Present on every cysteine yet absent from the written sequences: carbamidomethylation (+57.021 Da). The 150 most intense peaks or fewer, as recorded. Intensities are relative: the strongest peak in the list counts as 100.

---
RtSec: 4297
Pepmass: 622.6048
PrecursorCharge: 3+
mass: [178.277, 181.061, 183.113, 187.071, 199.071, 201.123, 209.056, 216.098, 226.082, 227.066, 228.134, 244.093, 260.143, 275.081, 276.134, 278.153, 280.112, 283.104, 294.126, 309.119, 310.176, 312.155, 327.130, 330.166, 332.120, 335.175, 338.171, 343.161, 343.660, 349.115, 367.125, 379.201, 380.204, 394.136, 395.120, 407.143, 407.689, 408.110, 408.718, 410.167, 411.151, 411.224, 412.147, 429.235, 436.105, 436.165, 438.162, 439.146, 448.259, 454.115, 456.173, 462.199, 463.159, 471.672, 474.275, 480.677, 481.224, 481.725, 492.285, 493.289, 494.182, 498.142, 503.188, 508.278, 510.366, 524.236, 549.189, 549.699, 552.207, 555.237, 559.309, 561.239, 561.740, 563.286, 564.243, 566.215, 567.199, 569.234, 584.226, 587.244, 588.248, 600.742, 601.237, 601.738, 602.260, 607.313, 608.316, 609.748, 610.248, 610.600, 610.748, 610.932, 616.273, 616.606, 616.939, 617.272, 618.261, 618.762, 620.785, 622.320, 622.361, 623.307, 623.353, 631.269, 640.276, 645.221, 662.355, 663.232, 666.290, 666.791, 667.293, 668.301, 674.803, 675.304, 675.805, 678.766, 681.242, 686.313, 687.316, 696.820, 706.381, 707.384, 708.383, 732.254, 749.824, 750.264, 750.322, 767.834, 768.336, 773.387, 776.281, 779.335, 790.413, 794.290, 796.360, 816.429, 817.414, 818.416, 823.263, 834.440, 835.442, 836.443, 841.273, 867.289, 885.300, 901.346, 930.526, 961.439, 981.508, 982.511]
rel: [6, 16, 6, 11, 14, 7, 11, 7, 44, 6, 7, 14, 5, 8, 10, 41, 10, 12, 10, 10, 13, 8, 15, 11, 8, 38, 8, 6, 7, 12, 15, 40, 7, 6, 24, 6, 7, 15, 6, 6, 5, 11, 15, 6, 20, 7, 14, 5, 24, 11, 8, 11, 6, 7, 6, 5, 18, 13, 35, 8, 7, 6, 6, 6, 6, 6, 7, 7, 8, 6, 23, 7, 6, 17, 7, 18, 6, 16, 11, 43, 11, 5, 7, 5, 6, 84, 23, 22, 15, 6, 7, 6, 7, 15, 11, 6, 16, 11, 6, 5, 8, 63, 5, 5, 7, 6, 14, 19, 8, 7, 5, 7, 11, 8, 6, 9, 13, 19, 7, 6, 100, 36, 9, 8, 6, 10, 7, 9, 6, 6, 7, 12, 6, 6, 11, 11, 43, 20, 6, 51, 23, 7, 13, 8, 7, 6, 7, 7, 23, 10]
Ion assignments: a_2+ = 216.10; b_2-H2O+ = 226.08; b_2-NH3+ = 227.07; b_2+ = 244.09; y_2-H2O+ = 260.14; y_2+ = 278.15; internal-DLT-H2O = 312.16; b_3-H2O+ = 327.13; internal-DLT = 330.17; internal-QVD = 343.16; y_3+ = 379.20; y_3+ isotope = 380.20; y_7-H2O++ = 408.72; internal-VDLT = 429.24; internal-CFQ = 436.17; y_4-H2O+ = 474.28; y_4+ = 492.29; y_4+ isotope = 493.29; b_4+ = 498.14; y_5+ = 607.31; y_5+ isotope = 608.32; p-H2O+++ = 616.61; p-H2O+++ isotope = 616.94; p-H2O+++ 2nd isotope = 617.27; y_6+ = 706.38; y_6+ isotope = 707.38; y_6+ 2nd isotope = 708.38; y_7-H2O+ = 816.43; y_7-NH3+ = 817.41; y_7-NH3+ isotope = 818.42; y_7+ = 834.44; y_7+ isotope = 835.44; y_7+ 2nd isotope = 836.44; b_7-H2O+ = 867.29; b_7+ = 885.30; y_8+ = 981.51; y_8+ isotope = 982.51
Likeliest peptide: ENTELNCFQVDLTMK and an aluminium ion in place of three protons (+23.958 Da), position not fixed by the fragments 90%
Protein's organism: Saccharomyces cerevisiae
Precursor neutral mass: 1864.793 Da

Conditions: Sample source (organism): Saccharomyces cerevisiae. Sample conditions: run type: fraction series; material: purified MCM2-7 double hexamer-Sld3/Sld7 protein complex; treatment: BS3 crosslinking; dose: 5 mM BS3; extract: tryptic peptides, size exclusion enriched crosslinked peptides; fraction: SEC fraction 10. Cleaved with trypsin. MS/MS acquired on Orbitrap Fusion Lumos.